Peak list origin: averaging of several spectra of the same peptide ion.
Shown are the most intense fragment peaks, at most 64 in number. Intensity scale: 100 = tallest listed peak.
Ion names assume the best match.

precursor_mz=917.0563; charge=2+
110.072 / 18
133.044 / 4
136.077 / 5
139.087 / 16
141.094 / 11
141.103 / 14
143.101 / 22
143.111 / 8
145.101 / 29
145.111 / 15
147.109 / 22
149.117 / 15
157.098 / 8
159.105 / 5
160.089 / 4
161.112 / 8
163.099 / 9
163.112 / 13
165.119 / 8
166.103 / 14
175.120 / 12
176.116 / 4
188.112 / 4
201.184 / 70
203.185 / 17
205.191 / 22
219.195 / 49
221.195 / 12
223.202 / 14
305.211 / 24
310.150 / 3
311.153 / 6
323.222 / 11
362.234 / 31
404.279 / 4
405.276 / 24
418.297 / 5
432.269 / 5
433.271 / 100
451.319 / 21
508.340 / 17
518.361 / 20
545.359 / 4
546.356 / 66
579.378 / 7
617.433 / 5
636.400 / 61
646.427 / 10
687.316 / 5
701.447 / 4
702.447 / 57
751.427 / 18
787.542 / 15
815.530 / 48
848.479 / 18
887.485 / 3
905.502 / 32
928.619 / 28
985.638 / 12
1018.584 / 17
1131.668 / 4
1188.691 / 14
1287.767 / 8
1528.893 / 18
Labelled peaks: 451.319 -> y1, 508.340 -> y2, 579.378 -> y3, 636.400 -> y4, 751.427 -> y5, 848.479 -> y6, 905.502 -> y7, 1018.584 -> y8, 1131.668 -> y9, 1188.691 -> y10, 1287.767 -> y11, 362.234 -> b1, 433.271 -> b2, 546.356 -> b3, 702.447 -> b5, 815.530 -> b6, 928.619 -> b7, 985.638 -> b8, 405.276 -> a2, 518.361 -> a3, 787.542 -> a6, 157.098 -> int VG, 305.211 -> cleaved tag
Putative peptide: (+304.21)-GAIVGIIGPN(+0.98)GAGK(+304.21)
Reliability: secure, 99%
Mods: an iTRAQ 8-plex tag on the N-terminus, deamidation on N10 and an iTRAQ 8-plex tag on K14
Molecular formula: C68[13C]14H141N21[15N]2O23
Explained intensity: 55%
From protein: Energy-dependent translational throttle protein EttA (ettA, P0A9W3)
Location: 349-362
Species: Escherichia coli
Order not shown by the fragments: none

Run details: Source organism: Escherichia coli. The experiment used HCD for fragmentation.